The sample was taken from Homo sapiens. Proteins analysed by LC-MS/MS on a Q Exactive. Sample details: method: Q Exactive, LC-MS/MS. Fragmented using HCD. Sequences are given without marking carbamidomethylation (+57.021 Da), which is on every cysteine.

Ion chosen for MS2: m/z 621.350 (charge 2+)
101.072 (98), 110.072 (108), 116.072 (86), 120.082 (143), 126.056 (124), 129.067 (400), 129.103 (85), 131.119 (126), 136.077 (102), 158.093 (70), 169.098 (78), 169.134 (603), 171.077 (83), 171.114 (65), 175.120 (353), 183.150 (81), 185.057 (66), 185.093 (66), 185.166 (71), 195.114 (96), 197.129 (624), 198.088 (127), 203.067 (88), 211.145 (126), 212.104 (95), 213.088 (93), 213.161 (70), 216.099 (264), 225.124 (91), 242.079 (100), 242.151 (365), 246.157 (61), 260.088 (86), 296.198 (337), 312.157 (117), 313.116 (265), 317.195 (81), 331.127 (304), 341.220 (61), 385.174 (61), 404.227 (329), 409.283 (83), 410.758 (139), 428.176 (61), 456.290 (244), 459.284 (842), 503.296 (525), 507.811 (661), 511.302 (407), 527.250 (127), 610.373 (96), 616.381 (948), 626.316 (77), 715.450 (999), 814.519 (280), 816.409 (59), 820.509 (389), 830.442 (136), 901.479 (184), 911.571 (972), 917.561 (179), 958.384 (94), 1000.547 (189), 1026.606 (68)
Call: AGSDPVVIVSAAR (prob. 0.99)
Taxon: Homo sapiens
Peak identities:
101.072 98 a(2)
110.072 108 unassigned
116.072 86 unassigned
120.082 143 unassigned
126.056 124 unassigned
129.067 400 b(2)
129.103 85 unassigned
131.119 126 unassigned
136.077 102 unassigned
158.093 70 y(1)-NH3
169.098 78 unassigned
169.134 603 int PV-CO
171.077 83 unassigned
171.114 65 unassigned
175.120 353 y(1)
183.150 81 unassigned
185.057 66 int SD-H2O
185.093 66 int DP-CO
185.166 71 int VI-CO
195.114 96 unassigned
197.129 624 int PV
198.088 127 b(3)-H2O
203.067 88 int SD
211.145 126 unassigned
212.104 95 unassigned
213.088 93 int DP
213.161 70 int VI
216.099 264 b(3)
225.124 91 unassigned
242.079 100 int GSD-H2O
242.151 365 unassigned
246.157 61 y(2)
260.088 86 int GSD
296.198 337 int PVV
312.157 117 int DPV
313.116 265 b(4)-H2O
317.195 81 y(3)
331.127 304 b(4)
341.220 61 unassigned
385.174 61 unassigned
404.227 329 y(4)
409.283 83 int PVVI
410.758 139 unassigned
428.176 61 b(5)
456.290 244 y(9)^2
459.284 842 unassigned
503.296 525 y(5)
507.811 661 unassigned
511.302 407 unassigned
527.250 127 b(6)
610.373 96 unassigned
616.381 948 y(6)
626.316 77 b(7)
715.450 999 y(7)
814.519 280 y(8)
816.409 59 unassigned
820.509 389 unassigned
830.442 136 unassigned
901.479 184 unassigned
911.571 972 y(9)
917.561 179 unassigned
958.384 94 unassigned
1000.547 189 unassigned
1026.606 68 y(10)